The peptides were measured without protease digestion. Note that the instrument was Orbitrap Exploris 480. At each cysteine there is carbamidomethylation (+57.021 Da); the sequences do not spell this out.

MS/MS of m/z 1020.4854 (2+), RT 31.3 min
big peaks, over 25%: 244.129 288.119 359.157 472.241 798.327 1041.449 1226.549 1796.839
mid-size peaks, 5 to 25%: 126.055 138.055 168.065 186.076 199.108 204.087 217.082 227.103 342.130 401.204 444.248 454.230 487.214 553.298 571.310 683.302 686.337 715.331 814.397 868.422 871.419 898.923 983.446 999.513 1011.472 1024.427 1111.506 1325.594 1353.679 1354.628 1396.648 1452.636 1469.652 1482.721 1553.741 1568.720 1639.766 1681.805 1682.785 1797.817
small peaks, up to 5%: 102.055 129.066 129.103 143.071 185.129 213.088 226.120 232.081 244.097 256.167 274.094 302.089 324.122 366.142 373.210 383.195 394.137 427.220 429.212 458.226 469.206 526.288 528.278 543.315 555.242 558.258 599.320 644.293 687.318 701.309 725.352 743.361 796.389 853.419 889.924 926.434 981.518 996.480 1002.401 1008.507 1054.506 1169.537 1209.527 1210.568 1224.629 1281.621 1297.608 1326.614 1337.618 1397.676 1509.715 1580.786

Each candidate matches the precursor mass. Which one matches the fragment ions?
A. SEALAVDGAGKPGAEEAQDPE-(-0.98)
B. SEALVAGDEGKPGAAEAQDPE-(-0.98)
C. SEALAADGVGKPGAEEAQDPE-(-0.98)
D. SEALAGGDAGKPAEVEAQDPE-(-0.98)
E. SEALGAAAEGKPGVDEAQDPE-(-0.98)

Pick A, SEALAVDGAGKPGAEEAQDPE-(-0.98). In terms of matched b and y ions, the counts are 28 for A, 19 for B, 24 for C, 18 for D and 15 for E.

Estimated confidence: very strong
What each peak is: imm. E 102.055, y1-H2O 129.066, AL internal 185.129, DP internal 213.088, b2 217.082, y2-H2O 226.120, y2 244.129, ALA internal 256.167, b3 288.119, y3 359.157, a4 373.210, b4-H2O 383.195, b4 401.204, a5 444.248, b5-H2O 454.230, y4-H2O 469.206, b5 472.241, y4 487.214, a6 543.315, b6-H2O 553.298, PGAEEA internal 555.242, y5 558.258, b6 571.310, b7 686.337, b8-H2O 725.352, b8 743.361, b9-H2O 796.389, y7-H2O 798.327, b9 814.397, y18-NH3++ 868.422, b10 871.419, b19-H2O++ 889.924, b19++ 898.923, b11 999.513, prec-H2O++ 1011.472, y10-NH3 1024.427, y10 1041.449, y11 1169.537, b14 1224.629, y13 1297.608, b15 1353.679, y14 1354.628, y15-NH3 1452.636, y15 1469.652, b16 1482.721, b17 1553.741, y16 1568.720, y17 1639.766, b18 1681.805, b19 1796.839